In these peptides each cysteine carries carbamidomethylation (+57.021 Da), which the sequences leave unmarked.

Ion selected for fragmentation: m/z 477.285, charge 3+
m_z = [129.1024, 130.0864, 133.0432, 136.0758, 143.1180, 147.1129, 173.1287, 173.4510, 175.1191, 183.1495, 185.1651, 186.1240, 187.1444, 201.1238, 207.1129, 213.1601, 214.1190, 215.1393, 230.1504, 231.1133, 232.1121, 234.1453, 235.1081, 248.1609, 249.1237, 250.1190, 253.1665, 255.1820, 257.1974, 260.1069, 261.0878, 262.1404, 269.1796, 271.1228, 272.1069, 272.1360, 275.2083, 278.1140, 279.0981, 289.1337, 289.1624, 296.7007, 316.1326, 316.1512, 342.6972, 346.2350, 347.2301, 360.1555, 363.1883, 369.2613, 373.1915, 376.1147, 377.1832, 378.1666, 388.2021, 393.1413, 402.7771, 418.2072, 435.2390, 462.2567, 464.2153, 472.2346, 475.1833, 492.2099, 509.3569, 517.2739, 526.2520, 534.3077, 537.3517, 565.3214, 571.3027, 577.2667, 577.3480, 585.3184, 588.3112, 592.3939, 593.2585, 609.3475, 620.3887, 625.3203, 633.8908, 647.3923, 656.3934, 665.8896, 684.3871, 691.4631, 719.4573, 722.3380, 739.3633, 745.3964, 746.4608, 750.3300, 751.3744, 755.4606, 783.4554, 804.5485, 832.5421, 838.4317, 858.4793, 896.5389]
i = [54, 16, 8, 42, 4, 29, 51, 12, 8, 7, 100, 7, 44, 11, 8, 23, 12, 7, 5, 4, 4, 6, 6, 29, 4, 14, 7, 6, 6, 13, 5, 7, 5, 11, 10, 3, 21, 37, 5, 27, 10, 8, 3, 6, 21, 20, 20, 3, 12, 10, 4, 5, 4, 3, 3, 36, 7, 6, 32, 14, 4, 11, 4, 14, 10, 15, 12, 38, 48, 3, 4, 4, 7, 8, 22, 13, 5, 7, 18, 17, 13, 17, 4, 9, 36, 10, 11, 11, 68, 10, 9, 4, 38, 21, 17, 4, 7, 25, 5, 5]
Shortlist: {"VIRPAM[+15.9949]VIVCKK": "almost certain, 99%"}
Mods: oxidation on M6
Calculated monoisotopic mass: 1428.8309 Da
Bond coverage: 10 of 11
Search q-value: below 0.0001
Species: Fusobacterium nucleatum
Stretches of unproven order: P4-A5
Annotation:
mz,ion
129.1024,y1-H2O
130.0864,y1-NH3
133.0432,imm. C(cam)
147.1129,y1
185.1651,a2
213.1601,b2
257.1974,y2-H2O
269.1796,b5^2+
275.2083,y2
316.1326,internal PAM[+15.9949]
342.6972,b6^2+
369.2613,b3
373.1915,internal IVC
388.2021,internal VCK
435.2390,y3
472.2346,internal RPAM[+15.9949]
509.3569,a5
534.3077,y4
537.3517,b5
577.3480,y10-CH4SO^2+
609.3475,y10^2+
620.3887,b6-CH4SO
633.8908,y11-CH4SO^2+
647.3923,y5
656.3934,a6
665.8896,y11^2+
684.3871,b6
719.4573,b7-CH4SO
746.4608,y6
755.4606,a7
783.4554,b7
832.5421,b8-CH4SO
896.5389,b8

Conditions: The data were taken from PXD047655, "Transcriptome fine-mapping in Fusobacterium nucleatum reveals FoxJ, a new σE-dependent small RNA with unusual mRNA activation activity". The sample comes from Fusobacterium nucleatum subsp. nucleatum ATCC 23726. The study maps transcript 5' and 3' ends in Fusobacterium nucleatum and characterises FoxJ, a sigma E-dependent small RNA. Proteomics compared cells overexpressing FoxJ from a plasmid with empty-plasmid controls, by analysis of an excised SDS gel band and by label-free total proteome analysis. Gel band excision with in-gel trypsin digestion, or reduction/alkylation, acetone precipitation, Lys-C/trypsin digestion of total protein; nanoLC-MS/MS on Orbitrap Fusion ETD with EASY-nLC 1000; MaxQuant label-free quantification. Experimental condition: strain: ATCC 23726; material: cells; genome: NZ_CP028109.1. The peptides come from proteins digested with trypsin. These are HCD spectra acquired on Orbitrap Fusion.